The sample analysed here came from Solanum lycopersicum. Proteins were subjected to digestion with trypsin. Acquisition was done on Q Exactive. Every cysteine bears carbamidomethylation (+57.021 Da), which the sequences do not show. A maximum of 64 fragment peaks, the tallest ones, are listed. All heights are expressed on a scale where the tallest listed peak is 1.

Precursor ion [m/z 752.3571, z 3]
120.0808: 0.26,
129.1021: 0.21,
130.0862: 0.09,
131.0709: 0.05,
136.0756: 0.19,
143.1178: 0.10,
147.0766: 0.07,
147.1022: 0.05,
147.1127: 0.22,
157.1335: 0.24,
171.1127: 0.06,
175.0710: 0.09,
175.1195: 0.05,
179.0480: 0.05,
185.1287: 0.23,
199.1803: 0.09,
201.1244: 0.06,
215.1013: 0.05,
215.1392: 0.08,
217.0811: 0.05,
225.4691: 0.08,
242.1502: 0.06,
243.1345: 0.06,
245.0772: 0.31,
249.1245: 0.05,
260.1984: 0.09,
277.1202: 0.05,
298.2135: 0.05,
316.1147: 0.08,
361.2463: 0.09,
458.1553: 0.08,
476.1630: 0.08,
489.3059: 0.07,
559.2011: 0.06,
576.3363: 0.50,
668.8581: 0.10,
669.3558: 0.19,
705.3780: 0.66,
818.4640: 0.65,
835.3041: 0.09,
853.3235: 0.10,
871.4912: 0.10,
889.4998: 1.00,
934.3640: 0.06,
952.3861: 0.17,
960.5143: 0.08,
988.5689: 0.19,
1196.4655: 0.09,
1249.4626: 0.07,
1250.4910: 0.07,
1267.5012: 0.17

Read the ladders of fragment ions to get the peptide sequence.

With a charge of 3+, the precursor at m/z 752.3571 amounts to 2254.049 Da as a neutral molecule.

The y series goes from the C-terminus, and its starting value is water plus a proton (19.018):
y1 147.1127: +128.0949 = K
y2 260.1984: +113.0857 = L/I
y3 361.2463: +101.0479 = T
y4 489.3059: +128.0596 = Q
y5 576.3363: +87.0304 = S
y6 705.3780: +129.0417 = E
y7 818.4640: +113.0860 = L/I
y8 889.4998: +71.0358 = A
y9 988.5689: +99.0691 = V
MH+ minus the last y ion: 1266.49 = an unresolved gap

For the b series, read from the N-terminus and start from a proton (1.007):
b2 175.0710: +174.0637 = a mass that would fit S + S
b 476.1630: +301.0920 = a gap (could be D + W, in either order)
b 853.3235: +377.1605 = an unresolved gap
b 952.3861: +99.0626 = V
b 1196.4655: +244.0794 = a gap (could be D + E, or M(+15.99) + P, in either order)
b 1267.5012: +71.0357 = A

The steps fix [174.0637 Da][301.0920 Da][377.1605 Da]V[244.0794 Da]AVALESQTLK, where a mass stands for residues that they leave open. Leu and Ile weigh the same, so both are written L.

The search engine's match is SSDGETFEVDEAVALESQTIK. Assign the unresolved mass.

- SS: calculated 174.064, observed 174.0637
- DGE: calculated 301.091, observed 301.0920
- TFE: calculated 377.159, observed 377.1605
- DE: calculated 244.070, observed 244.0794
Peptide mass: 2254.049 Da (calculated).

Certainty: almost certain, 99%
Labelled peaks: 120.0808 (immonium F); 129.1021 (y1-H2O); 130.0862 (y1-NH3); 143.1178 (int AV-CO); 147.0766 (a2); 147.1127 (y1); 157.1335 (int AL-CO); 171.1127 (int AV); 175.0710 (b2); 185.1287 (int AL); 215.1013 (int VD); 215.1392 (int TI); 217.0811 (int ES); 242.1502 (int AVA); 243.1345 (int LE); 245.0772 (int DE); 249.1245 (int TF); 260.1984 (y2); 277.1202 (int FE); 316.1147 (int DEA); 361.2463 (y3); 458.1553 (b5-H2O); 476.1630 (b5); 489.3059 (y4); 559.2011 (b6-H2O); 576.3363 (y5); 705.3780 (y6); 818.4640 (y7); 835.3041 (b8-H2O); 853.3235 (b8); 871.4912 (y8-H2O); 889.4998 (y8); 952.3861 (b9); 988.5689 (y9); 1196.4655 (b11); 1267.5012 (b12)